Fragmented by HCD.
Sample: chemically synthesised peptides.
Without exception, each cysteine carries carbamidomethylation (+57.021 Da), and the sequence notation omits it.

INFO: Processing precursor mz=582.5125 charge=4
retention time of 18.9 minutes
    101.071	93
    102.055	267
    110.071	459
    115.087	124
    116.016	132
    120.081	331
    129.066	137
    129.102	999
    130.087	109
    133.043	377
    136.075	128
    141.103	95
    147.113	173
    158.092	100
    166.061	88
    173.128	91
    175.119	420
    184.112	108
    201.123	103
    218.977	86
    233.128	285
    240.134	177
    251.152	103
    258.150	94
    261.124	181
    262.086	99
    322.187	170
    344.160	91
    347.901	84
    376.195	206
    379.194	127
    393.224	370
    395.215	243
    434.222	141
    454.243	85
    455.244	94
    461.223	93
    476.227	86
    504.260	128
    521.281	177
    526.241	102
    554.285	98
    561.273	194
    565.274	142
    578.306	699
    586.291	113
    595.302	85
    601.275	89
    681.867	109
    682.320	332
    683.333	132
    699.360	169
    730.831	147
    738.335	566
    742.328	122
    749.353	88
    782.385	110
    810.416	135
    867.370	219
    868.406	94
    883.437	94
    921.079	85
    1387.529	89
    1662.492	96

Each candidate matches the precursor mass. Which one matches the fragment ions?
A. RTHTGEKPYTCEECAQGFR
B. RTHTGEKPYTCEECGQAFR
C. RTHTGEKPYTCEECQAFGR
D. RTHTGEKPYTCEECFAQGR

RTHTGEKPYTCEECGQAFR, choice B.

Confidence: 99%
Interpreted peaks: 101.071: imm. Q; 102.055: imm. E; 110.071: imm. H; 120.081: imm. F; 133.043: imm. C(cam); 136.075: imm. Y; 158.092: y1-NH3+; 175.119: y1+; 233.128: internal PY-CO; 261.124: internal PY; 262.086: internal TC; 322.187: y2+; 376.195: y3-NH3+; 393.224: y3+; 395.215: b3+; 454.243: b8++; 504.260: y4-NH3+; 521.281: y4+; 561.273: y5-NH3+; 578.306: y5+; 586.291: b10++; 682.320: b6+; 730.831: b12++; 738.335: y6+; 810.416: b7+; 867.370: y7+